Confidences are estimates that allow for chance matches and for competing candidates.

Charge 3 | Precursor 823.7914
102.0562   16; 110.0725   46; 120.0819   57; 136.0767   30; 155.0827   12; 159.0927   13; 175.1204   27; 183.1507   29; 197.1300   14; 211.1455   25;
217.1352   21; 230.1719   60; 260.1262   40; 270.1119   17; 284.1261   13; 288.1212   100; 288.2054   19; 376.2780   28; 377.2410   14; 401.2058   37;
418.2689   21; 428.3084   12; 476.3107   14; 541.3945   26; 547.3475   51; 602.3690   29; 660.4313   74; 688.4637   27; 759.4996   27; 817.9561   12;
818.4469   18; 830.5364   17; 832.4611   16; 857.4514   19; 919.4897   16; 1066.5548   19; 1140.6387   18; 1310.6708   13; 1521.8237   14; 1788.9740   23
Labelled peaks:
175.12,y1 +R
288.21,y2 +L
602.37,y6
818.45,y8 +TD
919.49,y9 +T
1066.55,y10 +F
1310.67,y12 +PF
428.31,b2 +[TMT6plex]-VV
541.39,b3 +I
688.46,b4 +F
759.50,b5 +A
830.54,b6 +A
401.21,y8-NH3²⁺
270.11,int. DTA-H2O
288.12,int. DTA
120.08,imm F
230.17,intact tag
Candidates, best first:
  [TMT6plex]-VVIFAAGTGNPFFTTDTAAALR | 0.90
Modified residues: a TMT 6/10/11-plex tag on the N-terminus
Calculated mass: 2468.3266 Da
Share of listed intensity explained: 48%
Bonds covered: 12 of 21
Organism: Cupriavidus necator
Stretches of unproven order: V1-V2, G7-N10, P11-F12, T15-D16, T17-A20

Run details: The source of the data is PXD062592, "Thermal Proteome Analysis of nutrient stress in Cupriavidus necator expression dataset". Derived from Cupriavidus necator H16. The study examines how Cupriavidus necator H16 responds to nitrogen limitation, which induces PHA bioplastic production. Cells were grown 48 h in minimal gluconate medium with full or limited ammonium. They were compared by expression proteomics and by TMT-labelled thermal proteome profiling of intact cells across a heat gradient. Conditions of this sample: strain: H16; material: cells. Protease for the digest: trypsin. MS/MS acquired on Q Exactive. Processing: isotope clusters collapsed and converted to charge 1; other peaks left as measured.